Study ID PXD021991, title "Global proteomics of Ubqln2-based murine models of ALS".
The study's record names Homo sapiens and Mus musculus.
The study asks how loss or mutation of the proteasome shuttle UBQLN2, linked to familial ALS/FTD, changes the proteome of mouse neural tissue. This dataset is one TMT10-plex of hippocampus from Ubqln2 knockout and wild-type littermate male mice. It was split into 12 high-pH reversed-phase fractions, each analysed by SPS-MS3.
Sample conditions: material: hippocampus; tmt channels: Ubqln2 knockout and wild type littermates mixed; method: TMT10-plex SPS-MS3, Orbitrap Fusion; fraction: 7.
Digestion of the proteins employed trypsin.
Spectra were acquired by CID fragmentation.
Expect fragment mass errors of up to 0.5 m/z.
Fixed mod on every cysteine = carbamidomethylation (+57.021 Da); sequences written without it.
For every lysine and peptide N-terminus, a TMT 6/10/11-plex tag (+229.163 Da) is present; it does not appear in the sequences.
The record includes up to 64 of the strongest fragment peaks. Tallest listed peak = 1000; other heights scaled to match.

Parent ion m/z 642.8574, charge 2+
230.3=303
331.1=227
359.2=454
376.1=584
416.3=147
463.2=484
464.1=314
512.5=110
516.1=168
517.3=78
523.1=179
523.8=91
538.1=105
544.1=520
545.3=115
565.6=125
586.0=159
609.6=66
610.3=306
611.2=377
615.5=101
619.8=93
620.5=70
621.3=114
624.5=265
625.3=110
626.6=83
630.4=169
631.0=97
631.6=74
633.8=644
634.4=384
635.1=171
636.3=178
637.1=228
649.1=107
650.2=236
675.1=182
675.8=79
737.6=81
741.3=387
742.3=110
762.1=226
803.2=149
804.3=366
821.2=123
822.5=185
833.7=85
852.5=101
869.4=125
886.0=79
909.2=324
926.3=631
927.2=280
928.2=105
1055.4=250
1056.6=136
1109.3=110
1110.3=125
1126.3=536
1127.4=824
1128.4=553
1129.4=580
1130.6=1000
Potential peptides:
1) EGQMSFK, confident
PTMs: only the fixed ones; Elemental formula: C51[13C]8H95N11[15N]2O16S; Error: +4.1 ppm; Intensity explained: 34%; From protein: Rho guanine nucleotide exchange factor 12 (Arhgef12, Q8R4H2); Position in protein: 1310-1316; Taxon: Mus musculus; Residues whose order the peaks leave open: none
Assignments: [(633.8, "prec-H2O++"), (926.3, "y6"), (376.1, "y1"), (544.1, "b3"), (359.2, "b1"), (741.3, "y4"), (909.2, "b6"), (610.3, "y3"), (927.2, "y6 13C"), (331.1, "a1"), (762.1, "b5"), (675.1, "b4"), (523.1, "y2"), (516.1, "a3"), (869.4, "y5"), (742.3, "y4 13C")]